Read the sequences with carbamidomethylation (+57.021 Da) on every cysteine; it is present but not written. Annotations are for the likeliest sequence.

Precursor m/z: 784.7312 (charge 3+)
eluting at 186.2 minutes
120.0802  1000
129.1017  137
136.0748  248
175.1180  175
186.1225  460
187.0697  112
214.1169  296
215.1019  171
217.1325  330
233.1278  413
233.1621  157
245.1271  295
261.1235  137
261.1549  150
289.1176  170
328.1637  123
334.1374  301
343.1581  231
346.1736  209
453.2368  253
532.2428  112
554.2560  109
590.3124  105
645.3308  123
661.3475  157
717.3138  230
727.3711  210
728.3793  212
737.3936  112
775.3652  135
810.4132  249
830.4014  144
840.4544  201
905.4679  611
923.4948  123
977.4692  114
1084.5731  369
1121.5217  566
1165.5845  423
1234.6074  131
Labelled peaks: {"y1": 175.1180, "y5": 727.3711, "y6": 840.4544, "y8": 1084.5731, "y15^2": 977.4692, "b6": 810.4132, "b7": 923.4948, "b5-H2O": 645.3308, "b7-H2O": 905.4679, "b7-H2O^2": 453.2368, "imm(F)": 120.0802, "imm(Y)": 136.0748}
Candidate peptides:
1. ERLTYFLESEPFLYEIFR - fairly high
Modified residues: none
Chemical formula: C113H162N24O31
Calculated mass: 2351.1838 Da
Precursor error: -5.1 ppm
Explained intensity: 37%
Cleavages seen: 7 of 17
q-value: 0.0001
Residues whose order the peaks leave open: E1-L3, T4-F6, E8-E10, P11-F12, Y14-F17

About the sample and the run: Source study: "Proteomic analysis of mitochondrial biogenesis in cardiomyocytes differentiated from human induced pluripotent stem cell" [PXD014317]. The study covers Homo sapiens and Mus musculus. Recorded for this sample: material: iPSC-derived cardiomyocytes; time: day 115 of differentiation; extract: mitochondria-enriched protein extract. The protease here was trypsin. Acquisition was done on Q Exactive.